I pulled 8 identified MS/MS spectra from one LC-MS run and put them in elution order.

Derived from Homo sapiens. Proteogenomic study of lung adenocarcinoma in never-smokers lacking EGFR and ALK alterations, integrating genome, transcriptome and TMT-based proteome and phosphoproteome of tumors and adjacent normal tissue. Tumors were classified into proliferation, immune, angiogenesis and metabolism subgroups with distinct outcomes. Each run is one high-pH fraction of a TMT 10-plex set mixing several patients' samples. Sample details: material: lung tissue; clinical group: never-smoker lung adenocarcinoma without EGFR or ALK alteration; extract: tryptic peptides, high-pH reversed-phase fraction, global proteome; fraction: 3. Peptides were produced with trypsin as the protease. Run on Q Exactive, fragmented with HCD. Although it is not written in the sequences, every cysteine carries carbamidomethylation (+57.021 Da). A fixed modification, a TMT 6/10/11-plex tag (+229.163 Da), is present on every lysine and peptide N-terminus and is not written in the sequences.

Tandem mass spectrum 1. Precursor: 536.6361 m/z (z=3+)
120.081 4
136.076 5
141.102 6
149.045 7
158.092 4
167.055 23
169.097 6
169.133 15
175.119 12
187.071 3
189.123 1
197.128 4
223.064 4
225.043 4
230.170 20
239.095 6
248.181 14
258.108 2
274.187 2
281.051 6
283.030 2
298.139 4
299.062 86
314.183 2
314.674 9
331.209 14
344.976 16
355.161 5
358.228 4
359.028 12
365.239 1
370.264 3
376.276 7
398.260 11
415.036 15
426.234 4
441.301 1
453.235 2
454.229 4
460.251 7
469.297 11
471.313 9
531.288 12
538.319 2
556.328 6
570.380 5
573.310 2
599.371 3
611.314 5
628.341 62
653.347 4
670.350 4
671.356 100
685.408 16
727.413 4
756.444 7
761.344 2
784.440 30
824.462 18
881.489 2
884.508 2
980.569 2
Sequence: PAASDLPVPAEGVR (99%)
Theoretical neutral mass: 1606.8882 Da
Backbone bonds with an ion: 12 of 13
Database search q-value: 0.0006
Species: Homo sapiens
Fragment matches: 141.102: internal-PA-CO, 158.092: y_1-NH3, 169.097: internal-PA, 169.133: internal-PV-CO, 175.119: y_1, 187.071: internal-EG, 197.128: internal-PV, 230.170: cleaved tag, 258.108: internal-AEG, 274.187: y_2, 298.139: internal-PAE, 314.183: y_3-NH3, 314.674: y_6 2+, 331.209: y_3, 355.161: internal-PAEG, 370.264: a_2, 398.260: b_2, 441.301: a_3, 454.229: internal-PAEGV, 460.251: y_4, 469.297: b_3, 531.288: y_5, 538.319: b_4-H2O, 556.328: b_4, 611.314: y_6-NH3, 628.341: y_6, 653.347: b_5-H2O, 671.356: b_5, 727.413: y_7, 756.444: a_6, 784.440: b_6, 824.462: y_8, 881.489: b_7, 980.569: b_8

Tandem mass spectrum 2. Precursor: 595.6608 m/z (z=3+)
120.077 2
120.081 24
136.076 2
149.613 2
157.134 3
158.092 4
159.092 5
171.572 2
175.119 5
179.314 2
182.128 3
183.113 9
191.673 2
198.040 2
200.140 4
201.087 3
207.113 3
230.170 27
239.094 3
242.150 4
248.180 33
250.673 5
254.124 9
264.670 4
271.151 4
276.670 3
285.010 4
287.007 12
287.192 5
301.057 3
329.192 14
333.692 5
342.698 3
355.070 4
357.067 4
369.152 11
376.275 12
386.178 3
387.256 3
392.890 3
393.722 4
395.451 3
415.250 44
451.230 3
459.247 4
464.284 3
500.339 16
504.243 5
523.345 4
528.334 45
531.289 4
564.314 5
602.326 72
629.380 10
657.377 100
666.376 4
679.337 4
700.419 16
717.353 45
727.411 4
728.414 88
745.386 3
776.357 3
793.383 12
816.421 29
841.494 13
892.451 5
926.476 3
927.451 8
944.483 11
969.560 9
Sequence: GQLEALQVDGGRLEA (99%)
Theoretical neutral mass: 1783.9631 Da
Backbone bonds with an ion: 9 of 14
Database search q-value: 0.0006
Species: Homo sapiens
Fragment matches: 201.087: y_2-H2O, 230.170: cleaved tag, 242.150: internal-QL, 271.151: internal-GGR, 287.192: b_1, 386.178: internal-DGGR, 387.256: a_2, 415.250: b_2, 500.339: a_3, 528.334: b_3, 602.326: y_6, 629.380: a_4, 657.377: b_4, 700.419: a_5, 717.353: y_7, 728.414: b_5, 816.421: y_8, 841.494: b_6, 926.476: y_9-H2O, 927.451: y_9-NH3, 944.483: y_9, 969.560: b_7

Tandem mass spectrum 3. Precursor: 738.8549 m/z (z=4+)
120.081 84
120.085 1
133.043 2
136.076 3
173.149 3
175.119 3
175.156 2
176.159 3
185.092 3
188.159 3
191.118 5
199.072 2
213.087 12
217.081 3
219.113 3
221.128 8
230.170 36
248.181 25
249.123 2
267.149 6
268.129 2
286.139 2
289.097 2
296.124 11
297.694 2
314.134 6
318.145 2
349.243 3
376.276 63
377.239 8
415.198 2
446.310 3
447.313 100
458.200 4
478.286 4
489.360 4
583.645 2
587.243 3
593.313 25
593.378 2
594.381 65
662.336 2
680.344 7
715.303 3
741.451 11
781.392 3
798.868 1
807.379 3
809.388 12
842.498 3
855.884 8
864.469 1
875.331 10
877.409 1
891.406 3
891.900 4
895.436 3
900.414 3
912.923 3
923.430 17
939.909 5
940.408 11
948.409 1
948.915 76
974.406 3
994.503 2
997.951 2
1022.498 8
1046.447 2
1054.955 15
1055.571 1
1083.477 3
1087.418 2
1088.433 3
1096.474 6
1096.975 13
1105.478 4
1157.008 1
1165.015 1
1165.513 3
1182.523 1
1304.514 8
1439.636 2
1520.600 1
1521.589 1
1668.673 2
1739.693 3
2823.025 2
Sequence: FTDSENVCQERDADPDTFFAK picked at isotope +2 (99%)
Theoretical neutral mass: 2949.3856 Da
Backbone bonds with an ion: 17 of 20
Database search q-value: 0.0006
Species: Homo sapiens
Fragment matches: 120.081: immonium F, 133.043: immonium C(cam), 185.092: internal-DP-CO, 191.118: internal-FA-CO, 199.072: internal-TD-H2O, 213.087: internal-DP, 217.081: internal-TD, 219.113: internal-FA, 221.128: internal-TF-CO, 230.170: cleaved tag, 249.123: internal-TF, 289.097: internal-CQ, 296.124: internal-PDT-H2O, 297.694: y_3 2+, 314.134: internal-PDT, 349.243: a_1, 376.276: y_1, 377.239: b_1, 447.313: y_2, 458.200: internal-RDAD, 478.286: b_2, 593.313: b_3, 594.381: y_3, 662.336: b_4-H2O, 680.344: b_4, 741.451: y_4, 781.392: a_5, 809.388: b_5, 842.498: y_5, 855.884: b_12 2+, 891.406: b_13 2+, 891.900: b_13 2+ iso1, 895.436: a_6, 923.430: b_6, 939.909: b_14-H2O 2+, 940.408: b_14-NH3 2+, 948.915: b_14 2+, 994.503: a_7, 1022.498: b_7, 1046.447: b_16-NH3 2+, 1054.955: b_16 2+, 1096.474: b_17-H2O 2+, 1096.975: b_17-NH3 2+, 1105.478: b_17 2+, 1165.513: b_8-NH3, 1182.523: b_8, 1439.636: b_10

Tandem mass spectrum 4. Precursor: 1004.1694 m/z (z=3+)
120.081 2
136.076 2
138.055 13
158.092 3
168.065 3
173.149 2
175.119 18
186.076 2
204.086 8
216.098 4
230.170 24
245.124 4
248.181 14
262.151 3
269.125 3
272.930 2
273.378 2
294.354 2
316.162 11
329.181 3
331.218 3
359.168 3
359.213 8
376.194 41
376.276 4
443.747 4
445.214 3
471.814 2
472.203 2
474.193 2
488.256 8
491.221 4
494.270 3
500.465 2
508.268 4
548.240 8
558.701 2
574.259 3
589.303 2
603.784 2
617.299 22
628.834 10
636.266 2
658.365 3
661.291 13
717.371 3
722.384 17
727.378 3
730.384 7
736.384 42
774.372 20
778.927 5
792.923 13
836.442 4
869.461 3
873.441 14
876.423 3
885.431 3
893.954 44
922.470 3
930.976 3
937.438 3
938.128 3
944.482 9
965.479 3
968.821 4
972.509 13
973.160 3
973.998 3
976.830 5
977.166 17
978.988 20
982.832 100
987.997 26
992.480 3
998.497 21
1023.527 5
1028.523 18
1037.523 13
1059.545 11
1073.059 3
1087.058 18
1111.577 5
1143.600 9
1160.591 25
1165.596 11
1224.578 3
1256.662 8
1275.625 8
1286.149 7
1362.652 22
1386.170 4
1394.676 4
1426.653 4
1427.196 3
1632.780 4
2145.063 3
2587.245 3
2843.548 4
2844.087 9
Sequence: EEEIRELQSQISDTSVVLSM[Oxidation]DNSR (99%)
Theoretical neutral mass: 3009.4764 Da
Backbone bonds with an ion: 20 of 23
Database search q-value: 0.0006
Species: Homo sapiens
Fragment matches: 158.092: y_1-NH3, 175.119: y_1, 216.098: internal-QS, 230.170: cleaved tag, 245.124: y_2-NH3, 262.151: y_2, 329.181: internal-LQS, 331.218: a_1, 359.168: y_3-NH3, 359.213: b_1, 376.194: y_3, 443.747: b_5 2+, 474.193: y_4-NH3, 488.256: b_2, 491.221: y_4, 508.268: b_6 2+, 574.259: y_5-CH4SO, 589.303: a_3, 603.784: y_11-H2O 2+, 617.299: b_3, 628.834: b_8 2+, 661.291: y_6-CH4SO, 727.378: b_10-H2O 2+, 730.384: b_4, 736.384: b_10 2+, 774.372: y_7-CH4SO, 792.923: b_11 2+, 836.442: b_12 2+, 869.461: b_5-NH3, 873.441: y_8-CH4SO, 885.431: b_13-NH3 2+, 893.954: b_13 2+, 937.438: y_8, 944.482: b_14 2+, 972.509: y_9-CH4SO, 978.988: b_15-H2O 2+, 982.832: precursor-CH4SO 3+, 987.997: b_15 2+, 998.497: y_18 2+, 1028.523: b_16-H2O 2+, 1037.523: b_16 2+, 1059.545: y_10-CH4SO, 1087.058: b_17 2+, 1111.577: b_7-NH3, 1143.600: b_18 2+, 1160.591: y_11-CH4SO, 1224.578: y_11, 1256.662: b_8, 1275.625: y_12-CH4SO, 1362.652: y_13-CH4SO, 1426.653: y_13

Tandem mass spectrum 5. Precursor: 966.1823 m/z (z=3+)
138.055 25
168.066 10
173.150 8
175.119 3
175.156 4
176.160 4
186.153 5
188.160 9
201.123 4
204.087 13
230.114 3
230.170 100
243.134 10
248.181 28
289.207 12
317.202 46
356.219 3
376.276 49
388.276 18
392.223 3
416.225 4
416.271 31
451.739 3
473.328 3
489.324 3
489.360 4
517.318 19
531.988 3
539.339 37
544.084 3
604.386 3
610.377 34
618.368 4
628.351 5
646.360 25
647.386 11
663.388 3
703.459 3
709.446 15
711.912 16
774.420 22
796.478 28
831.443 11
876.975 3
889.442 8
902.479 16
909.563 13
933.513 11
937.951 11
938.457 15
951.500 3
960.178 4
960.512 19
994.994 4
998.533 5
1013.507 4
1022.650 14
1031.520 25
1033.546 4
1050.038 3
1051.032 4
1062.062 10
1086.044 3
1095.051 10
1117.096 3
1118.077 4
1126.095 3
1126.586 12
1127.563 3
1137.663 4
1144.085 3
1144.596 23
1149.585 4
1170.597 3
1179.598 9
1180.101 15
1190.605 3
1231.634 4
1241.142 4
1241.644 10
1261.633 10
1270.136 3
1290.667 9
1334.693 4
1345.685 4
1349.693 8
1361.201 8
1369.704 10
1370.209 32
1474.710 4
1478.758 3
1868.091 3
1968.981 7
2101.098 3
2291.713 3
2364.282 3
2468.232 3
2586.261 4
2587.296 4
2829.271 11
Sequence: SVTEQGAELSNEERN[Deamidated]LLSVAYK (99%)
Theoretical neutral mass: 2895.5231 Da
Backbone bonds with an ion: 21 of 21
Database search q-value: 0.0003
Species: Homo sapiens
Fragment matches: 201.123: internal-VT, 230.170: cleaved tag, 243.134: internal-EL, 289.207: a_1, 317.202: b_1, 376.276: y_1, 388.276: a_2, 416.271: b_2, 489.324: a_3, 517.318: b_3, 539.339: y_2, 610.377: y_3, 618.368: a_4, 628.351: b_4-H2O, 646.360: b_4, 647.386: y_9 2+, 709.446: y_4, 711.912: y_10 2+, 774.420: b_5, 796.478: y_5, 831.443: b_6, 876.975: y_13 2+, 902.479: b_7, 909.563: y_6, 933.513: y_14 2+, 937.951: b_15 2+, 938.457: b_15 2+ iso1, 960.178: precursor-H2O 3+, 960.512: precursor-NH3 3+, 1013.507: b_8-H2O, 1022.650: y_7, 1031.520: b_8, 1033.546: y_16 2+, 1051.032: b_17 2+, 1062.062: y_17 2+, 1086.044: b_18-NH3 2+, 1117.096: y_18-H2O 2+, 1126.095: y_18 2+, 1126.586: b_9-H2O, 1137.663: y_8, 1144.085: b_19 2+, 1144.596: b_9, 1170.597: b_20-H2O 2+, 1179.598: b_20 2+, 1180.101: b_20 2+ iso1, 1190.605: y_19 2+, 1231.634: b_10, 1241.142: y_20 2+, 1241.644: y_20 2+ iso1, 1290.667: y_21 2+, 1345.685: b_11, 1474.710: b_12

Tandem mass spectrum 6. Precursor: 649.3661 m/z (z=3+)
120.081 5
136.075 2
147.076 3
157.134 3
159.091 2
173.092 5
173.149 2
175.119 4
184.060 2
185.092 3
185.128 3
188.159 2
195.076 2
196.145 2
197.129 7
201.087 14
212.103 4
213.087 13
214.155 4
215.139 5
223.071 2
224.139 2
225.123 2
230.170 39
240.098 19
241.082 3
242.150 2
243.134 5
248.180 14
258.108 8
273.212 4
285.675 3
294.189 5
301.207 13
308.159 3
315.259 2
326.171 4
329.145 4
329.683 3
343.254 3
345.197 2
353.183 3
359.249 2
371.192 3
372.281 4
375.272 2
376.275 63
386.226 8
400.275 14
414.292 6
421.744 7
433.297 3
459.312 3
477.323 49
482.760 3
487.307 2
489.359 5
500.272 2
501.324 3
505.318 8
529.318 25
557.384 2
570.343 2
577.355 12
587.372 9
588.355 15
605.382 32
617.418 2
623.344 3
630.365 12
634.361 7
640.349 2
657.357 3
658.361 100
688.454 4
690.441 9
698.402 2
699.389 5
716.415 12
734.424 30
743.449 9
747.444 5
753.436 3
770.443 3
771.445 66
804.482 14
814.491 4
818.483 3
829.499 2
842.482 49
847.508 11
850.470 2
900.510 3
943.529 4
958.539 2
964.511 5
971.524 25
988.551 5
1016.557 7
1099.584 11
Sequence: AVEELAEQLEQTK (99%)
Theoretical neutral mass: 1945.0774 Da
Backbone bonds with an ion: 12 of 12
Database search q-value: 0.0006
Species: Homo sapiens
Fragment matches: 157.134: internal-LA-CO, 173.092: internal-AE-CO, 185.128: internal-LA, 201.087: internal-AE, 214.155: internal-QL-CO, 215.139: internal-EL-CO, 225.123: internal-EL-H2O, 230.170: cleaved tag, 240.098: internal-EQ-H2O, 242.150: internal-QL, 243.134: internal-EL, 258.108: internal-EQ, 273.212: a_1, 294.189: y_3-H2O 2+, 301.207: b_1, 329.145: internal-AEQ, 353.183: internal-EQL-H2O, 359.249: y_1-NH3, 371.192: internal-EQL, 372.281: a_2, 376.275: y_1, 400.275: b_2, 459.312: y_2-H2O, 477.323: y_2, 501.324: a_3, 529.318: b_3, 587.372: y_3-H2O, 588.355: y_3-NH3, 605.382: y_3, 630.365: a_4, 640.349: b_4-H2O, 658.361: b_4, 716.415: y_4-H2O, 734.424: y_4, 743.449: a_5, 753.436: b_5-H2O, 771.445: b_5, 814.491: a_6, 829.499: y_5-H2O, 842.482: b_6, 847.508: y_5, 943.529: a_7, 958.539: y_6-NH3, 971.524: b_7, 1099.584: b_8

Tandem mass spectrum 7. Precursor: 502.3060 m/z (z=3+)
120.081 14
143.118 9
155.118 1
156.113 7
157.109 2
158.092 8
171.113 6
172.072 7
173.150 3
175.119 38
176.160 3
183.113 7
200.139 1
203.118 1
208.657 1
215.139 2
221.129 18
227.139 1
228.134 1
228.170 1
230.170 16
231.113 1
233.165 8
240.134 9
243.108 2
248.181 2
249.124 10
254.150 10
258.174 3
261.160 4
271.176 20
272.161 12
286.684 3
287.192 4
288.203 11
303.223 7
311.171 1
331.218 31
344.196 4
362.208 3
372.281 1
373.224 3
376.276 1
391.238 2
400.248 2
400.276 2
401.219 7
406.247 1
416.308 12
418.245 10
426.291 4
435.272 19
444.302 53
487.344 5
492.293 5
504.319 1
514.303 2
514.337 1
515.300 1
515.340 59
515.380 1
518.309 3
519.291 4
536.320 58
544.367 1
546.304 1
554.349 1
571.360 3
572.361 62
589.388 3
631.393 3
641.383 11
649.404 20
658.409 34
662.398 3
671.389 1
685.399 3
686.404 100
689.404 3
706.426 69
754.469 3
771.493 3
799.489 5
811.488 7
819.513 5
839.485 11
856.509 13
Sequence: TLAGNLGLTFLR (99%)
Theoretical neutral mass: 1503.8976 Da
Backbone bonds with an ion: 11 of 11
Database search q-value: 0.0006
Species: Homo sapiens
Fragment matches: 120.081: immonium F, 143.118: internal-LG-CO, 157.109: y_1-H2O, 158.092: y_1-NH3, 171.113: internal-LG, 172.072: internal-GN, 175.119: y_1, 200.139: internal-NL-CO, 215.139: internal-LT, 221.129: internal-TF-CO, 228.134: internal-NL, 230.170: cleaved tag, 231.113: internal-TF-H2O, 233.165: internal-FL-CO, 243.108: internal-AGN, 249.124: internal-TF, 254.150: internal-GLT-H2O, 261.160: internal-FL, 271.176: y_2-NH3, 272.161: internal-GLT, 288.203: y_2, 303.223: a_1, 331.218: b_1, 344.196: internal-LTF-H2O, 362.208: internal-LTF, 416.308: a_2, 418.245: y_3-NH3, 426.291: b_2-H2O, 435.272: y_3, 444.302: b_2, 487.344: a_3, 515.340: b_3, 518.309: y_4-H2O, 519.291: y_4-NH3, 536.320: y_4, 544.367: a_4, 554.349: b_4-H2O, 572.361: b_4, 631.393: y_5-H2O, 649.404: y_5, 658.409: a_5, 686.404: b_5, 689.404: y_6-NH3, 706.426: y_6, 771.493: a_6, 799.489: b_6, 819.513: y_7, 839.485: b_7-NH3, 856.509: b_7

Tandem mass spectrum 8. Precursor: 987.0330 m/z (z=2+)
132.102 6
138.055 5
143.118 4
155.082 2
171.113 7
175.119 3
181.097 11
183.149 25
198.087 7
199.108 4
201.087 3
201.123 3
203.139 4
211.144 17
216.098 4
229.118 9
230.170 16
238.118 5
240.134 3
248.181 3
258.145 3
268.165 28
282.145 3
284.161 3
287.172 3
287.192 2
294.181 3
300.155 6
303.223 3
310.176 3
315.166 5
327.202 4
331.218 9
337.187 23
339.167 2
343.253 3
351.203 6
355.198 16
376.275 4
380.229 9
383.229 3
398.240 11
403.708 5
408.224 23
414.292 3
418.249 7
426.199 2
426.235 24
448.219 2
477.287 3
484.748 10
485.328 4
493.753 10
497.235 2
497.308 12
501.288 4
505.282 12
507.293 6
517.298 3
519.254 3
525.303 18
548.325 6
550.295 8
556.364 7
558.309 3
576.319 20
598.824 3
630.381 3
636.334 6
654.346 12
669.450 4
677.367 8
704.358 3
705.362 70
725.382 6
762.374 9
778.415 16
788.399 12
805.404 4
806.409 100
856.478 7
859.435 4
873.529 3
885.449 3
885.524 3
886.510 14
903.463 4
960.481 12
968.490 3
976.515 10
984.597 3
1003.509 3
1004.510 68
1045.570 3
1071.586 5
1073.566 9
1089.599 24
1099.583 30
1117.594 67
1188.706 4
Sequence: TSSAETPTIPLGSAVEAI (99%)
Theoretical neutral mass: 1972.0567 Da
Backbone bonds with an ion: 11 of 17
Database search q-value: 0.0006
Species: Homo sapiens
Fragment matches: 132.102: y_1, 143.118: internal-LG-CO, 171.113: internal-LG, 181.097: internal-TP-H2O, 183.149: internal-IP-CO, 198.087: internal-GSA-H2O, 199.108: internal-TP, 201.087: internal-AE, 201.123: internal-VE-CO, 203.139: y_2, 211.144: internal-IP, 216.098: internal-GSA, 229.118: internal-VE, 230.170: cleaved tag, 240.134: internal-LGS-H2O, 258.145: internal-LGS, 268.165: internal-PLG, 282.145: internal-TPT-H2O, 300.155: internal-TPT, 303.223: a_1, 315.166: internal-GSAV, 331.218: b_1, 355.198: internal-PLGS, 418.249: b_2, 426.235: internal-PLGSA, 477.287: a_3, 505.282: b_3, 525.303: internal-PLGSAV, 548.325: a_4, 558.309: b_4-H2O, 576.319: b_4, 677.367: a_5, 705.362: b_5, 778.415: a_6, 788.399: b_6-H2O, 806.409: b_6, 856.478: y_9, 885.449: b_7-H2O, 903.463: b_7, 976.515: a_8, 1004.510: b_8, 1089.599: a_9, 1099.583: b_9-H2O, 1117.594: b_9